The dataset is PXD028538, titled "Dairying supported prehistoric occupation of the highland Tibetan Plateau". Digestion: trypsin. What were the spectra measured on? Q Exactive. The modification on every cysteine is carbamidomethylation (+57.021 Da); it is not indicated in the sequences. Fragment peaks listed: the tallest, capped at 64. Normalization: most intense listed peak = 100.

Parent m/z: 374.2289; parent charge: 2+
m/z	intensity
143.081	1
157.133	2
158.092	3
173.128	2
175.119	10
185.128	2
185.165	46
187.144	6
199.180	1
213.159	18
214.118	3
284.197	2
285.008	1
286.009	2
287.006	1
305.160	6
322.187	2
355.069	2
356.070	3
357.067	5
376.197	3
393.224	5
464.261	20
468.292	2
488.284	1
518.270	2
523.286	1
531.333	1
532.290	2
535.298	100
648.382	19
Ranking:
1. VLAAAFR, high, 99%
Molecular formula: C35H58N10O8
Calculated mass: 746.4439 Da
Precursor mass error: -0.9 ppm
Cleavages seen: 6 of 6
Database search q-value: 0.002
Measured neutral mass: 746.443 Da
Residues whose order the peaks leave open: none
What each peak is:
m/z 535.298: y5+
m/z 185.165: a2+
m/z 464.261: y4+
m/z 648.382: y6+
m/z 213.159: b2+
m/z 175.119: y1+
m/z 305.160: y2-NH3+
m/z 393.224: y3+
m/z 214.118: internal AAA
m/z 376.197: y3-NH3+
m/z 158.092: y1-NH3+
m/z 518.270: y5-NH3+
m/z 185.128: internal LA
m/z 284.197: b3+
m/z 322.187: y2+
m/z 157.133: internal LA-CO
m/z 143.081: internal AA